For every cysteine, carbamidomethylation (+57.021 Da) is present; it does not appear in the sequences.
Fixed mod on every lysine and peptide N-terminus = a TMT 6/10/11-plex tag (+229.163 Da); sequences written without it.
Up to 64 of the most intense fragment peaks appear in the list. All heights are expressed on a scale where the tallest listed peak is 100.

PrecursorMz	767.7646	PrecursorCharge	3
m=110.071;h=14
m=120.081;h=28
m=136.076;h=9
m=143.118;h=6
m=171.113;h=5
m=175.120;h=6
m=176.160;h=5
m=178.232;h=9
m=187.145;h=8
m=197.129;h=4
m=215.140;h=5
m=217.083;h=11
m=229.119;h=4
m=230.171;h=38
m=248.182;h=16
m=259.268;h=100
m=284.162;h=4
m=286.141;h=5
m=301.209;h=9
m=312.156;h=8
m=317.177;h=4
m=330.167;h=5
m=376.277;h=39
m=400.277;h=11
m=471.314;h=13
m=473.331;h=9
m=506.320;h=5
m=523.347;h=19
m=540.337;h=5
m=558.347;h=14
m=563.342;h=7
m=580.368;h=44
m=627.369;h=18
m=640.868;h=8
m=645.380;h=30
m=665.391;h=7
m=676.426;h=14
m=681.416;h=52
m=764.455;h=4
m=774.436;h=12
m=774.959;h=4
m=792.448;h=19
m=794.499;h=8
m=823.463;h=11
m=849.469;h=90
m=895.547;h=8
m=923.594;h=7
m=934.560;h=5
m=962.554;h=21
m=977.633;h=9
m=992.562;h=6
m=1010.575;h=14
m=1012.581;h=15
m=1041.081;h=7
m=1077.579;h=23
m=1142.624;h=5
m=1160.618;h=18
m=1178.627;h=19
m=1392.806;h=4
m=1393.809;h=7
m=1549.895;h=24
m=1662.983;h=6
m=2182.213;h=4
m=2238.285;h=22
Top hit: AVASSFGLDTIDTLTGFK
Confidence: high
Close rivals: none close
Elemental formula: C99[13C]8H171N21[15N]2O32; Precursor mass error: +2.2 ppm; Intensity explained: 66%
Assignments:
m=110.071;h=14 <?>
m=120.081;h=28 <imm F>
m=136.076;h=9 <?>
m=143.118;h=6 <int. VA-CO>
m=171.113;h=5 <int. VA>
m=175.120;h=6 <?>
m=176.160;h=5 <?>
m=178.232;h=9 <?>
m=187.145;h=8 <int. TI-CO>
m=197.129;h=4 <int. TI-H2O>
m=215.140;h=5 <int. TI>
m=217.083;h=11 <int. DT>
m=229.119;h=4 <int. LD>
m=230.171;h=38 <cleaved tag>
m=248.182;h=16 <?>
m=259.268;h=100 <?>
m=284.162;h=4 <?>
m=286.141;h=5 <int. GLD>
m=301.209;h=9 <b1+>
m=312.156;h=8 <int. LDT-H2O>
m=317.177;h=4 <?>
m=330.167;h=5 <int. LDT>
m=376.277;h=39 <y1+>
m=400.277;h=11 <b2+>
m=471.314;h=13 <b3+>
m=473.331;h=9 <?>
m=506.320;h=5 <y2-NH3+>
m=523.347;h=19 <y2+>
m=540.337;h=5 <b4-H2O+>
m=558.347;h=14 <b4+>
m=563.342;h=7 <y3-NH3+>
m=580.368;h=44 <y3+>
m=627.369;h=18 <b5-H2O+>
m=640.868;h=8 <?>
m=645.380;h=30 <b5+>
m=665.391;h=7 <?>
m=676.426;h=14 <?>
m=681.416;h=52 <y4+>
m=764.455;h=4 <a6+>
m=774.436;h=12 <b6-H2O+>
m=774.959;h=4 <?>
m=792.448;h=19 <b6+>
m=794.499;h=8 <y5+>
m=823.463;h=11 <?>
m=849.469;h=90 <b7+>
m=895.547;h=8 <y6+>
m=923.594;h=7 <?>
m=934.560;h=5 <a8+>
m=962.554;h=21 <b8+>
m=977.633;h=9 <?>
m=992.562;h=6 <y7-H2O+>
m=1010.575;h=14 <y7+>
m=1012.581;h=15 <?>
m=1041.081;h=7 <?>
m=1077.579;h=23 <b9+>
m=1142.624;h=5 <?>
m=1160.618;h=18 <b10-H2O+>
m=1178.627;h=19 <b10+>
m=1392.806;h=4 <?>
m=1393.809;h=7 <?>
m=1549.895;h=24 <?>
m=1662.983;h=6 <?>
m=2182.213;h=4 <?>
m=2238.285;h=22 <?>

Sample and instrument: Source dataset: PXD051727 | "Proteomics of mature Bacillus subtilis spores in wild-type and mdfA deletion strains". The sample derives from Bacillus subtilis PY79. Sample conditions: strain: PY79; material: mature spores; extract: high pH reversed-phase peptide fraction; fraction: 6. The proteins underwent trypsin digestion. What were the spectra measured on? Orbitrap Fusion.